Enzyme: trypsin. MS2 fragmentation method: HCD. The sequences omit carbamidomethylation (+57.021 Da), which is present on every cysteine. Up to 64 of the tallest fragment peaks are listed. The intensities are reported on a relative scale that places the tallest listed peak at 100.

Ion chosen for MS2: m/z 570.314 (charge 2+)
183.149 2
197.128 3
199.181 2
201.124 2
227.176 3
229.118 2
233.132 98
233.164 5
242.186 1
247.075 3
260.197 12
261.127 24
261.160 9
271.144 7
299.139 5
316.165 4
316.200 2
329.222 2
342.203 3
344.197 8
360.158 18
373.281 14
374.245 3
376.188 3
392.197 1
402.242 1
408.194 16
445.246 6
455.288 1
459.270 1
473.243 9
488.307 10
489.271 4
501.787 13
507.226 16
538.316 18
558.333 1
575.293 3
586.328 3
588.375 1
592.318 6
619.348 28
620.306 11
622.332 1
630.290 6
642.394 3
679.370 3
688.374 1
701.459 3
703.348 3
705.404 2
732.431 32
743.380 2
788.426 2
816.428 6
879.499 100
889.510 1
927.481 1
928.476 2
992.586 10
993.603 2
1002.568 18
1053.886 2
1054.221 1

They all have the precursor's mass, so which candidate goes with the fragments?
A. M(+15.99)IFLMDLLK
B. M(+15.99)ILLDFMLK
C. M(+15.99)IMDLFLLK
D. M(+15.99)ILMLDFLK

A. The matched b and y ions number 9 for A, 5 for B, 5 for C and 4 for D.

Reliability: 99%
Marked peaks: 879.499 [y7]; 233.132 [a2]; 732.431 [y6]; 619.348 [y5]; 261.127 [b2]; 538.316 [prec-CH4SO++]; 360.158 [internal LMD]; 408.194 [b3]; 507.226 [internal FLMD]; 373.281 [y3]; 260.197 [y2]; 488.307 [y4]; 992.586 [y8]; 473.243 [internal LMDL]; 261.160 [internal IF]; 344.197 [b3-CH4SO]; 816.428 [b7-CH4SO]; 233.164 [internal IF-CO]; 197.128 [b2-CH4SO]; 703.348 [b6-CH4SO]; 374.245 [internal IFL]; 342.203 [internal DLL]; 247.075 [internal MD]; 227.176 [internal LL]; 199.181 [internal LL-CO]; 201.124 [internal DL-CO]; 229.118 [internal DL]; 242.186 [y2-H2O]; 392.197 [internal FLM]